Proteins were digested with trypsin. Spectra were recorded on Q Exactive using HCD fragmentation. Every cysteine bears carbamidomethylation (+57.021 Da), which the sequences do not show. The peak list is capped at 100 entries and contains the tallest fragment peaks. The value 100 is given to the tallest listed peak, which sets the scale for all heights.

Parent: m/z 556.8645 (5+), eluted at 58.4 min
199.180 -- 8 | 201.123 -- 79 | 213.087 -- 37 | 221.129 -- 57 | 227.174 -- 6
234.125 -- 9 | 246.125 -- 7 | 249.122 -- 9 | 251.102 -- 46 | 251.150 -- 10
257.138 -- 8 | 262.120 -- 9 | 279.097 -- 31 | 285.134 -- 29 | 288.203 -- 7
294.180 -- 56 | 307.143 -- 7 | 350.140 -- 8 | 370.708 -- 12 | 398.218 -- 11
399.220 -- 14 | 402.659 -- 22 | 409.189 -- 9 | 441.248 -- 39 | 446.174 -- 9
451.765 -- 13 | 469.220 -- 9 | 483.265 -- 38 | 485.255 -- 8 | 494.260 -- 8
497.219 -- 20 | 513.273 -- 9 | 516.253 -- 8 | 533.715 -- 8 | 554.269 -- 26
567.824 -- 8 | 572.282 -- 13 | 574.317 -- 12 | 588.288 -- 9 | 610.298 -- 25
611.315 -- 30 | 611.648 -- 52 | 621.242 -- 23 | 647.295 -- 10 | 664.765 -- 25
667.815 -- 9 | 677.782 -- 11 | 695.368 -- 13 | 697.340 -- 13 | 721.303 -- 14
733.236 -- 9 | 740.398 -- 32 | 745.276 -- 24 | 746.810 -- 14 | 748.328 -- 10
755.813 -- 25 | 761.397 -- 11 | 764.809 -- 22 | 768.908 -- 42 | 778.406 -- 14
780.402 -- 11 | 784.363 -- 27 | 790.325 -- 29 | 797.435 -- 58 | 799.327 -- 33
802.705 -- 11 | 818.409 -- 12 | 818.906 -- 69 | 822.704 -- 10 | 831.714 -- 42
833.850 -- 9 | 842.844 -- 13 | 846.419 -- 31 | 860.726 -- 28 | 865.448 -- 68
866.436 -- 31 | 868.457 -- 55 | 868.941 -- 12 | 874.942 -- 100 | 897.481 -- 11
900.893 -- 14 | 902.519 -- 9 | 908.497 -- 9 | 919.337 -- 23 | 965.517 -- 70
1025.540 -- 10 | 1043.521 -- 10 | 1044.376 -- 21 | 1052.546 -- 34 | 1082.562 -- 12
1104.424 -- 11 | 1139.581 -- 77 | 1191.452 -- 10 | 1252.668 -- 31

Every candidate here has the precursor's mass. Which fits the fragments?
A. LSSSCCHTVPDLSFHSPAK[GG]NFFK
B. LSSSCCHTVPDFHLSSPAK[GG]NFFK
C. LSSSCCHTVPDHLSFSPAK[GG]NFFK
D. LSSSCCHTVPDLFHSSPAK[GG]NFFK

Candidate B.

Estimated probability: 0.99
Peak labels:
  294.180 y2
  441.248 y3
  221.129 y3++
  797.435 y5
  399.220 y5++
  868.457 y6
  965.517 y7
  483.265 y7++
  1052.546 y8
  1139.581 y9
  1252.668 y10
  695.368 y11++
  768.908 y12++
  874.942 y14++
  1043.521 y17++
  802.705 y19+++
  831.714 y20+++
  860.726 y21+++
  201.123 b2
  764.809 b13++
  780.402 y5-NH3
  866.436 y14-NH3++
  755.813 b13-H2O++
  213.087 int(PD)
  234.125 int(NF-CO)
  251.150 int(HL)
  257.138 int(FH-CO)
  262.120 int(NF)
  285.134 int(FH)
  398.218 int(FHL)
  610.298 int(PDFHL)